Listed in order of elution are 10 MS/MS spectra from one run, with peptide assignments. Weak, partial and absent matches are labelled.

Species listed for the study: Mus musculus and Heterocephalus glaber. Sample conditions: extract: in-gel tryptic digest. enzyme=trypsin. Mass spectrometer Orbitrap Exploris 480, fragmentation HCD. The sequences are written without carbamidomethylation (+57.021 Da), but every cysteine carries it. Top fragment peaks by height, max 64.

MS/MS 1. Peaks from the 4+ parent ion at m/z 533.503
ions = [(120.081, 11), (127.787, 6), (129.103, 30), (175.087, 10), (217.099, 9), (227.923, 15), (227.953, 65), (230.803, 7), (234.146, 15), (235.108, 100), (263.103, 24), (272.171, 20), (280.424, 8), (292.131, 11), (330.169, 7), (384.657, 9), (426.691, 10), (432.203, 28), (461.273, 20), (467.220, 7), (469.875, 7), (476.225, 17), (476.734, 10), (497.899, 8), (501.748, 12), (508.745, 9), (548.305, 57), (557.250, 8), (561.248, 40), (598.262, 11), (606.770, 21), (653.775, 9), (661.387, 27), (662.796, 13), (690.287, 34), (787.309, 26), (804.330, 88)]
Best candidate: GRMSM[Dioxidation]KEVDEQM[Oxidation]LSVQSK
Reliability: very low
Other contenders: none
Peak labels:
234.146,y2
461.273,y4
548.305,y5
661.387,y6
432.203,b4
426.691,b7^2+
476.225,b8^2+
598.262,b10^2+
129.103,y1-H2O
467.220,b8-H2O^2+
653.775,b11-NH3^2+

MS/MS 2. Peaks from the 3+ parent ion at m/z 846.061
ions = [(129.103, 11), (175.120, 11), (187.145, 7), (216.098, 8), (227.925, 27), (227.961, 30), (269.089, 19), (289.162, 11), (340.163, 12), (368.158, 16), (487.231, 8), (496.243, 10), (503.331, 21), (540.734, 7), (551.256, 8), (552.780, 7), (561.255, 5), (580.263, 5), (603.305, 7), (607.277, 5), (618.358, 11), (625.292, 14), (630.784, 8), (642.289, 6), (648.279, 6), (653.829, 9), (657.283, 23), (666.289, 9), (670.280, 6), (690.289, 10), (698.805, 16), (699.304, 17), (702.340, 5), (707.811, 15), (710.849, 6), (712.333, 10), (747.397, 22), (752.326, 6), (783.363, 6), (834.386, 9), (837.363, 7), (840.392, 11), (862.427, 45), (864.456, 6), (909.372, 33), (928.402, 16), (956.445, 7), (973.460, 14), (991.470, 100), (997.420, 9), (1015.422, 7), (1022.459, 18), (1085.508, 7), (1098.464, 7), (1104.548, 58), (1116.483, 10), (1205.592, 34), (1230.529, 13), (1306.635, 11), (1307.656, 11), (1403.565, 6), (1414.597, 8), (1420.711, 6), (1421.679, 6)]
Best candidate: ND[Dehydrated]GVKESSESTNTTIEDEDTKVR
Reliability: high
Other contenders: none
Peak labels:
175.120,y1
503.331,y4
618.358,y5
747.397,y6
862.427,y7
991.470,y8
1104.548,y9
552.780,y9^2+
1205.592,y10
603.305,y10^2+
1306.635,y11
653.829,y11^2+
710.849,y12^2+
956.445,y17^2+
269.089,b3
368.158,b4
625.292,b6
712.333,b7
928.402,b9
1015.422,b10
1116.483,b11
1230.529,b12
666.289,b13^2+
973.460,y8-H2O
487.231,y8-H2O^2+
702.340,y12-NH3^2+
607.277,b6-H2O
997.420,b10-H2O
1098.464,b11-H2O
657.283,b13-H2O^2+
1414.597,b14-H2O
707.811,b14-H2O^2+
340.163,a4
840.392,parent-NH3^3+
216.098,internal-TN

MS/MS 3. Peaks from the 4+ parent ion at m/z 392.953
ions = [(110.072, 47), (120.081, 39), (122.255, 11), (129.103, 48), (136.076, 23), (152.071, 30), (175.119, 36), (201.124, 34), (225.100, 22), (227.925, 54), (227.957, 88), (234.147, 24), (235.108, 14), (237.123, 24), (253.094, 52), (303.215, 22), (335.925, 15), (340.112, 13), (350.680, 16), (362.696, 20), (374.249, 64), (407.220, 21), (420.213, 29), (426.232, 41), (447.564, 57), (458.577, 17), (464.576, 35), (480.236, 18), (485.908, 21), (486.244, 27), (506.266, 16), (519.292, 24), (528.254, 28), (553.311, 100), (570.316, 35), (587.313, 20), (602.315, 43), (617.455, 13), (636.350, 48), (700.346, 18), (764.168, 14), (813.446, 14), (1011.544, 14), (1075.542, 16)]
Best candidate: LDHKFDLM[Dioxidation]YAKR
Reliability: high
Other contenders: none
Peak labels:
175.119,y1
303.215,y2
374.249,y3
700.346,y5
350.680,y5^2+
407.220,y6^2+
602.315,y9^2+
447.564,y10^3+
335.925,y10^4+
485.908,y11^3+
201.124,a2
528.254,internal-DHKF
110.072,immonium H
120.081,immonium F
136.076,immonium Y
486.244,y11^3+ 13C

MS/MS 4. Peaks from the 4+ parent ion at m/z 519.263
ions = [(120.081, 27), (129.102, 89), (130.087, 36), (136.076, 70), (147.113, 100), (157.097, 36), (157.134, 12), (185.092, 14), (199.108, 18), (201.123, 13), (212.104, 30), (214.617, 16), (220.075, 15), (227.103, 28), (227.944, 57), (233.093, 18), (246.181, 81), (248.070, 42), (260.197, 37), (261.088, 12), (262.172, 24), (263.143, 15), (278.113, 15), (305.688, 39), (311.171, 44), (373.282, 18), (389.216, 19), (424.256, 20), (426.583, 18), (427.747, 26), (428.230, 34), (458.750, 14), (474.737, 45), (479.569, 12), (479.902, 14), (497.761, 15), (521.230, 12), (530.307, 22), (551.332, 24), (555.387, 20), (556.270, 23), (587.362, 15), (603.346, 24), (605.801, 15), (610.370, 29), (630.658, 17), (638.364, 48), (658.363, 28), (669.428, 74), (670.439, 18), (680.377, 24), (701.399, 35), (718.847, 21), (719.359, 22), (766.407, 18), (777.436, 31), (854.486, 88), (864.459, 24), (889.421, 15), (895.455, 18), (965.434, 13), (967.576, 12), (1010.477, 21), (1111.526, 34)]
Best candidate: SPSRPLPEVTDEYKNDVK
Reliability: moderate
Other contenders: SPN[Deamidated]KPLPEVTDEYKNDVK, very low
Peak labels (top candidate):
147.113,y1
246.181,y2
603.346,y5
766.407,y6
895.455,y7
1010.477,y8
1111.526,y9
556.270,y9^2+
605.801,y10^2+
718.847,y12^2+
479.569,y12^3+
630.658,y16^3+
185.092,b2
428.230,b4
214.617,b4^2+
263.143,b5^2+
638.364,b6
864.459,b8
129.102,y1-H2O
130.087,y1-NH3
311.171,b6-NH3^2+
157.097,a2
610.370,a6
551.332,internal-PSRPL
136.076,immonium Y
479.902,y12^3+ 13C

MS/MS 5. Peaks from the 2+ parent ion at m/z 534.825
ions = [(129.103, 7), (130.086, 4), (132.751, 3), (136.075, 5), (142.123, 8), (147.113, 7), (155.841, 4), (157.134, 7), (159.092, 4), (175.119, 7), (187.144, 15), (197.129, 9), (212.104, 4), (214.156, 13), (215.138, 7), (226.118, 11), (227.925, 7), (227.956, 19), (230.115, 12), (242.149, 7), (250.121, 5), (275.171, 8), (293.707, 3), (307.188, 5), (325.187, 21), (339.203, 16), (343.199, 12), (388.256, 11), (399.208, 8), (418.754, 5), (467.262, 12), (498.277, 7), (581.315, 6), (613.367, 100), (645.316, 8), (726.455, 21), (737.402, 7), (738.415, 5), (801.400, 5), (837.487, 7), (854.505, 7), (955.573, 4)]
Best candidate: LTQIPQIQK
Reliability: very high
Other contenders: none
Peak labels:
147.113,y1
275.171,y2
388.256,y3
613.367,y5
307.188,y5^2+
726.455,y6
854.505,y7
215.138,b2
343.199,b3
129.103,y1-H2O
130.086,y1-NH3
837.487,y7-NH3
197.129,b2-H2O
325.187,b3-H2O
187.144,a2
212.104,internal-TQ-H2O
214.156,internal-QI-CO
226.118,internal-PQ
230.115,internal-TQ
242.149,internal-QI
339.203,internal-QIP
467.262,internal-QIPQ

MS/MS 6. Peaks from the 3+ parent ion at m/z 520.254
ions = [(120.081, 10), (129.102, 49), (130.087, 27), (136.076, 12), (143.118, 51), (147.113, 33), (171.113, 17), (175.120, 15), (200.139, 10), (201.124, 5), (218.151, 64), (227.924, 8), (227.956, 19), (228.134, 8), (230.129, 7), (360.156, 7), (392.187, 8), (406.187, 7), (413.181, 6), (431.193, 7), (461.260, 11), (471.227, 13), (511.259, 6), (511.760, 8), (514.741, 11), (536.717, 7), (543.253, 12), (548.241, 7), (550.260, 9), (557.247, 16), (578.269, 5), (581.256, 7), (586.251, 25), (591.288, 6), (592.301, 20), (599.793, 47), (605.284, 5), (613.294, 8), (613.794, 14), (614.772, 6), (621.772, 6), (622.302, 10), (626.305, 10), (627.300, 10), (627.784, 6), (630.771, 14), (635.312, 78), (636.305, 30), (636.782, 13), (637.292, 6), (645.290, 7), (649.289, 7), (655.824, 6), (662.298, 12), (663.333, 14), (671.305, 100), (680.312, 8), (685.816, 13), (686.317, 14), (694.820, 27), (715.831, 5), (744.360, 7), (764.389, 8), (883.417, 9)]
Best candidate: AVVQVFEGTSGIDAK with a calcium ion in place of two protons (+37.947 Da) (unlocalised)
Reliability: low
Other contenders: none
Peak labels:
147.113,y1
218.151,y2
581.256,y11^2+
645.290,y12^2+
694.820,y13^2+
744.360,y14^2+
171.113,b2
129.102,y1-H2O
130.087,y1-NH3
200.139,y2-H2O
201.124,y2-NH3
636.782,y12-NH3^2+
685.816,y13-H2O^2+
686.317,y13-NH3^2+
143.118,a2
120.081,immonium F

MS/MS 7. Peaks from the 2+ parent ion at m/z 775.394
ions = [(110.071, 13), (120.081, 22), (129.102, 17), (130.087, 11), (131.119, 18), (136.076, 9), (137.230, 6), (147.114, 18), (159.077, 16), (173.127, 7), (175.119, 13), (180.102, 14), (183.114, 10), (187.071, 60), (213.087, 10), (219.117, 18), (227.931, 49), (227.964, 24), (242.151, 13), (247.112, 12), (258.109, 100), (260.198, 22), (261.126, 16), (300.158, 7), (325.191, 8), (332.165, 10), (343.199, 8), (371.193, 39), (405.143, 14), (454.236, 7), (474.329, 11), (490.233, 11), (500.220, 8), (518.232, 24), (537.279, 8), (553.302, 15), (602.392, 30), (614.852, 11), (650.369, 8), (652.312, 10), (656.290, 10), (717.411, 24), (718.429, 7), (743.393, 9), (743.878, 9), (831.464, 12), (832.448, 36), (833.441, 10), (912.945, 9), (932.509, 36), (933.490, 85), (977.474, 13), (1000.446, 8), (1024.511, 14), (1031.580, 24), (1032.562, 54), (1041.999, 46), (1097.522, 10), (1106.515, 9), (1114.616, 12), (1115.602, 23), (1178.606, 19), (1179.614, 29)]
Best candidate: DAALM[Oxidation]VTN[Deamidated]DGATILK
Reliability: high
Other contenders: none
Peak labels:
147.114,y1
260.198,y2
474.329,y4
602.392,y6
717.411,y7
832.448,y8
933.490,y9
1032.562,y10
1179.614,y11
187.071,b2
258.109,b3
371.193,b4
518.232,b5
129.102,y1-H2O
130.087,y1-NH3
1115.602,y11-CH4SO
500.220,b5-H2O
553.302,b6-CH4SO
159.077,a2
343.199,a4
490.233,a5
743.393,parent-CH4SO^2+
219.117,internal-M[Oxidation]V-CO
247.112,internal-M[Oxidation]V
261.126,internal-LM[Oxidation]
332.165,internal-ALM[Oxidation]

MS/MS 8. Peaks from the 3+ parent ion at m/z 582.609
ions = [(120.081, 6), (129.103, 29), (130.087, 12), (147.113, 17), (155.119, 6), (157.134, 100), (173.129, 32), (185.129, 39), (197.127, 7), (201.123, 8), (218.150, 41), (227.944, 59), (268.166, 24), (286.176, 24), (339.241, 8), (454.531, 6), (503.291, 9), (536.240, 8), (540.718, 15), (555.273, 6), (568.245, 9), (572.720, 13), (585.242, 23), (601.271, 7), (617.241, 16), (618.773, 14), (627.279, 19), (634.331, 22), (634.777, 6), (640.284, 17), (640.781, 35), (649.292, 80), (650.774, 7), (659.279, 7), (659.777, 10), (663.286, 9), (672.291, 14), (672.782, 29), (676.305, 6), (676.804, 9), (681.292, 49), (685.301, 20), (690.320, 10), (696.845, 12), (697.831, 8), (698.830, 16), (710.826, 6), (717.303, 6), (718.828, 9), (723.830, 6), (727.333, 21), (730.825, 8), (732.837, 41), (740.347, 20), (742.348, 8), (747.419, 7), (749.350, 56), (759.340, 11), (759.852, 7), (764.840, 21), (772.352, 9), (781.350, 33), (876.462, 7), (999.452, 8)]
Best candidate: ALTVPELTQQM[Oxidation]FDAK with a calcium ion in place of two protons (+37.947 Da) (unlocalised)
Reliability: high
Other contenders: none
Peak labels:
147.113,y1
218.150,y2
627.279,y5
681.292,y11^2+
730.825,y12^2+
781.350,y13^2+
185.129,b2
286.176,b3
649.292,b6
129.103,y1-H2O
130.087,y1-NH3
201.123,y2-NH3
672.291,y11-H2O^2+
672.782,y11-NH3^2+
698.830,y12-CH4SO^2+
749.350,y13-CH4SO^2+
772.352,y13-H2O^2+
268.166,b3-H2O
157.134,a2
197.127,internal-VP
120.081,immonium F

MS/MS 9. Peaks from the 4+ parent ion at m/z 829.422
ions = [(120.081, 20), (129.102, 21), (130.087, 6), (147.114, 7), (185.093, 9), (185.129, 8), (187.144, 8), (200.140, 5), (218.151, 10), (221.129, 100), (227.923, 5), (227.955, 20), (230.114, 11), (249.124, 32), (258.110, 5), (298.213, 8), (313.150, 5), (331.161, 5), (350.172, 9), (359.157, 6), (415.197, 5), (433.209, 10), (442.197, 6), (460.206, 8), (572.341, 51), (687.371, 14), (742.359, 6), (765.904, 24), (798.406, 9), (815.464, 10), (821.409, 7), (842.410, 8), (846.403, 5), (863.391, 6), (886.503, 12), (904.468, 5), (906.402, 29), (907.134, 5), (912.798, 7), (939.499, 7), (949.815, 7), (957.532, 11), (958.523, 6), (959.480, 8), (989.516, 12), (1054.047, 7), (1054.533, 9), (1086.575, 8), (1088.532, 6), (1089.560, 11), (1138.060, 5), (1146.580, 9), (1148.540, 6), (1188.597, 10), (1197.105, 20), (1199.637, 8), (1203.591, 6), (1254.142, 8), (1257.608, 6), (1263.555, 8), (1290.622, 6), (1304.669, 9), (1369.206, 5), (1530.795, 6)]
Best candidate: TFTTQETITNAETAKEW[Oxidation]FLEAAKDPSAVAK
Reliability: very low
Other contenders: none
Peak labels:
147.114,y1
218.151,y2
572.341,y6
687.371,y7
815.464,y8
886.503,y9
957.532,y10
1086.575,y11
989.516,y18^2+
1054.047,y19^2+
1089.560,y20^2+
1146.580,y21^2+
1197.105,y22^2+
798.406,y22^3+
912.798,y25^3+
249.124,b2
350.172,b3
129.102,y1-H2O
130.087,y1-NH3
200.140,y2-H2O
1530.795,y14-H2O
765.904,y14-H2O^2+
1138.060,y21-NH3^2+
1188.597,y22-NH3^2+
433.209,b4-H2O
221.129,a2
185.093,internal-PS
230.114,internal-TQ
258.110,internal-QE
313.150,internal-TTQ-H2O
331.161,internal-TTQ
359.157,internal-TQE
460.206,internal-TTQE
120.081,immonium F

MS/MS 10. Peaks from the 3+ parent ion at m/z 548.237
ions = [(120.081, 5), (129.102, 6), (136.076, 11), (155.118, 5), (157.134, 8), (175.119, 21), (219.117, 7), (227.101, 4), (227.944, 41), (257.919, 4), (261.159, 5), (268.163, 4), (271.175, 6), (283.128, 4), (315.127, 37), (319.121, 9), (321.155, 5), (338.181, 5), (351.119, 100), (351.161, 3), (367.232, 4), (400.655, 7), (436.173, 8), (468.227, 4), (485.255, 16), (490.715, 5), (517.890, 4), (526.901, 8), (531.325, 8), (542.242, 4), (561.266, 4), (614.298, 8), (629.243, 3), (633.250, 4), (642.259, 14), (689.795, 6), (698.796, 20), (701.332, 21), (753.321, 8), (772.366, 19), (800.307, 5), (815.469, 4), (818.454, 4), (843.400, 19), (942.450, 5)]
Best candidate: M[Oxidation]VIGMDVAASEFYR and a calcium ion in place of two protons (+37.947 Da), position not fixed by the fragments
Reliability: moderate
Other contenders: MVIGM[Oxidation]DVAASEFYR and a calcium ion in place of two protons (+37.947 Da), position not fixed by the fragments, very low
Peak labels (top candidate):
175.119,y1
338.181,y2
485.255,y3
614.298,y4
701.332,y5
351.161,y5^2+
772.366,y6
843.400,y7
942.450,y8
642.259,y11^2+
698.796,y12^2+
800.307,b7
321.155,y2-NH3
468.227,y3-NH3
633.250,y11-H2O^2+
689.795,y12-H2O^2+
219.117,a2
526.901,parent-CH4SO^3+
542.242,parent-H2O^3+
120.081,immonium F
136.076,immonium Y